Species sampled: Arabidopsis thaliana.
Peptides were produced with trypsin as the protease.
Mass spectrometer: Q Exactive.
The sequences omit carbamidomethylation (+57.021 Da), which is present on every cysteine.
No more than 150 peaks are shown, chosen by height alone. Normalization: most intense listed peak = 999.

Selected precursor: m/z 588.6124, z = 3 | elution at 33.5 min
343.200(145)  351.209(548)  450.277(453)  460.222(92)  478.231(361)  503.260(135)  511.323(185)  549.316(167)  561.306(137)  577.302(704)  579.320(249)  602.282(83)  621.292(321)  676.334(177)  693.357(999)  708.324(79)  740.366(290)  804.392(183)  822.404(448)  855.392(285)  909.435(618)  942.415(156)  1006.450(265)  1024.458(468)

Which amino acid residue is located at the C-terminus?
Lysine, i.e. K.

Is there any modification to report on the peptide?
No, there is none to report.

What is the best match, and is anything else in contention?
SFKDVYDSENEVGFK
Probability: 99%

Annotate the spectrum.
351.209 → y3+
450.277 → y4+
579.320 → y5+
693.357 → y6+
822.404 → y7+
909.435 → y8+
1024.458 → y9+
478.231 → b4+
577.302 → b5+
740.366 → b6+
855.392 → b7+
942.415 → b8+
561.306 → y5-H2O+
676.334 → y6-NH3+
804.392 → y7-H2O+
1006.450 → y9-H2O+
460.222 → b4-H2O+
343.200 → int KDV

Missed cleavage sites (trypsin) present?
Cleavage was missed after K3, for a total of 1.

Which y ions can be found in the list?
y3, y4, y5, y6, y7, y8 and y9.

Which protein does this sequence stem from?
(thale cress) hypothetical protein (At3g22210, A0A654F9L2), residues 34 to 48.